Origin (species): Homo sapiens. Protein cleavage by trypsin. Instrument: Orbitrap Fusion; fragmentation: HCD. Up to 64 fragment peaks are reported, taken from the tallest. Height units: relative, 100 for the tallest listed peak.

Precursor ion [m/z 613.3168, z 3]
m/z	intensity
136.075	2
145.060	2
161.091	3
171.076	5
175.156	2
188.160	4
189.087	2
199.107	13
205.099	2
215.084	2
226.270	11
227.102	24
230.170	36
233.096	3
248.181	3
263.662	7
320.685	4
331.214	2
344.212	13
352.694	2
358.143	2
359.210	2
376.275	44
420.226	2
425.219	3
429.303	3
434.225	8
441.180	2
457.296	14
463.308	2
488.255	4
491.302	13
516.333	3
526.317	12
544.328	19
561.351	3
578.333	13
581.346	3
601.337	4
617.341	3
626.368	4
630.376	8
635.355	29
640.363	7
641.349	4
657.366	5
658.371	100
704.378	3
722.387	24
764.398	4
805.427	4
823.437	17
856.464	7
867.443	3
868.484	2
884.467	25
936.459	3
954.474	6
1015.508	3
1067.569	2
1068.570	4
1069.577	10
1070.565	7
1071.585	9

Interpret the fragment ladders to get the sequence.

For precursor m/z 613.3168 and charge 3+: neutral mass 1836.929 Da.

For the y series, read from the C-terminus and start from water plus a proton (19.018):
y1 376.275: +357.257 = K(+229.16)
y2 491.302: +115.027 = D
y3 578.333: +87.031 = S
y4 635.355: +57.022 = G
y5 722.387: +87.032 = S
y6 823.437: +101.050 = T
y7 954.474: +131.037 = M
MH+ minus the last y ion: 883.46 = an unassigned stretch

b ions in order from the N-terminus, measured from a proton (1.007):
b1 344.212: +343.205 = N with the terminal +229.16
b2 457.296: +113.084 = L/I
b3 544.328: +87.032 = S
b4 658.371: +114.043 = N
b6 884.467: +226.096 = maybe E + P; order not shown
b7 1015.508: +131.041 = M

Result: [TMT6plex]-NLSN{226.096}MTSGSDK[TMT6plex], incomplete where a mass is shown. L is written for L/I.

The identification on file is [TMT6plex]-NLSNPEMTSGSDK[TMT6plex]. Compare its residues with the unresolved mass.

PE weighs 226.095, for the gap of 226.096.
Calculated mass 1836.929 Da; observed 1836.929 Da.

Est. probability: 0.99
Matched peaks:
145.06 internal SG
161.09 internal TS-CO
171.08 internal TS-H2O
189.09 internal TS
199.11 internal PE-CO
205.10 internal MT-CO
215.08 internal MT-H2O
227.10 internal PE
230.17 cleaved tag
233.10 internal MT
344.21 b_1
352.69 y_5-H2O++
358.14 internal PEM
376.28 y_1
429.30 a_2
457.30 b_2
491.30 y_2
516.33 a_3
526.32 b_3-H2O
544.33 b_3
578.33 y_3
617.34 y_4-H2O
630.38 a_4
635.36 y_4
640.36 b_4-H2O
641.35 b_4-NH3
658.37 b_4
704.38 y_5-H2O
722.39 y_5
805.43 y_6-H2O
823.44 y_6
867.44 b_6-NH3
884.47 b_6
936.46 y_7-H2O
954.47 y_7
1015.51 b_7